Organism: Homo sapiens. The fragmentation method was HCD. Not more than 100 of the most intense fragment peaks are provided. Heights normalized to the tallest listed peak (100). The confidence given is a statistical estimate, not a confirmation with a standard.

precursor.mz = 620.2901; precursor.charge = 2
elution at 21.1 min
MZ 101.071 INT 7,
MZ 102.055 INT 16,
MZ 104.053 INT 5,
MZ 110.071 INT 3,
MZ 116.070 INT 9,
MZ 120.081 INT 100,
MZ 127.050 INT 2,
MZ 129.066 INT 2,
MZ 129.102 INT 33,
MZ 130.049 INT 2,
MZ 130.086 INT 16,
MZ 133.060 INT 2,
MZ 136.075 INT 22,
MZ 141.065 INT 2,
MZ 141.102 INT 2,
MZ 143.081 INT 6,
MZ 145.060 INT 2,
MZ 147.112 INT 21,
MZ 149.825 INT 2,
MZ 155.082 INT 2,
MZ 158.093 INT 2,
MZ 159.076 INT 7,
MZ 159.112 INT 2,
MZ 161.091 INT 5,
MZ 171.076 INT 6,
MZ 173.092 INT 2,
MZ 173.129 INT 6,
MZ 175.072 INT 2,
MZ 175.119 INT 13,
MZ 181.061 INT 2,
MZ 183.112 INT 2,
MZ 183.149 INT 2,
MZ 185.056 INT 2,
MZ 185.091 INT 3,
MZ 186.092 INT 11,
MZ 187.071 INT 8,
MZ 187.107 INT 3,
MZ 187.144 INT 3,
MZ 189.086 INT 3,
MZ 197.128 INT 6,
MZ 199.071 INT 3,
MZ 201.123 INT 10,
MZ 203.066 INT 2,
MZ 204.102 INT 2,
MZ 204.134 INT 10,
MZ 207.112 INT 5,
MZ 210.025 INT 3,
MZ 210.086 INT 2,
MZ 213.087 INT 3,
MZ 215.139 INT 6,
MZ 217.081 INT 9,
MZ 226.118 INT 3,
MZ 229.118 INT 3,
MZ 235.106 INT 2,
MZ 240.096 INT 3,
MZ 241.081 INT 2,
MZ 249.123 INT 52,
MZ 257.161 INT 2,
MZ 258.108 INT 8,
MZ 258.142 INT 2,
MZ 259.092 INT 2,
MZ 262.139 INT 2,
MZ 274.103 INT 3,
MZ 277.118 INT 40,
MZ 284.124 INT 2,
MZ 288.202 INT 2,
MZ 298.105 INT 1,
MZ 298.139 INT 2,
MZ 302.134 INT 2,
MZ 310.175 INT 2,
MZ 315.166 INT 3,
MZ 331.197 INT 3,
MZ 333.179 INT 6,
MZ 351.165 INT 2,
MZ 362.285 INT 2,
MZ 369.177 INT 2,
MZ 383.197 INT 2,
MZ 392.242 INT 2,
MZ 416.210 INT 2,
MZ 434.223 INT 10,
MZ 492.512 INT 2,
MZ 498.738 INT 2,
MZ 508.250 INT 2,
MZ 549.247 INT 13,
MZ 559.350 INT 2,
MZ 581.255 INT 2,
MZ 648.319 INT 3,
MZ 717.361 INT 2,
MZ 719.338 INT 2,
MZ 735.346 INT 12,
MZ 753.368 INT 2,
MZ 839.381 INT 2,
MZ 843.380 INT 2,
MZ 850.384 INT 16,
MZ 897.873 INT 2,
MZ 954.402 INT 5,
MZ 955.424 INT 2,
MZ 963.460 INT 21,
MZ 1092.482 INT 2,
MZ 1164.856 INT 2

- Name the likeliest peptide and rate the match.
  FEIDSVDTEGK (confident, 99%)

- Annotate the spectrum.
  Imm-E 102.06, Imm-F 120.08, y1-18 129.10, y1-17 130.09, y1 147.11, int EG-28 159.08, int DS-28 175.07, int DS-18 185.06, int EG 187.07, y2-17 187.11, int DT-28 189.09, int DT-18 199.07, int ID-28 201.12, int DS 203.07, y2 204.13, int DT 217.08, int ID 229.12, a2 249.12, b2 277.12, int DSV-18 284.12, int DSV 302.13, y3-18 315.17, y3 333.18, y4-18 416.21, y4 434.22, y5 549.25, y6 648.32, y7 735.35, y8 850.38, y9 963.46

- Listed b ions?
  b2.

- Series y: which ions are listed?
  y1, y2, y3, y4, y5, y6, y7, y8 and y9.

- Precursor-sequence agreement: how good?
  From the calculated m/z, 620.2906, an error of -0.8 ppm follows.

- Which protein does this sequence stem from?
  BAG family molecular chaperone regulator 5 (BAG5, Q9UL15), residues 51 to 61.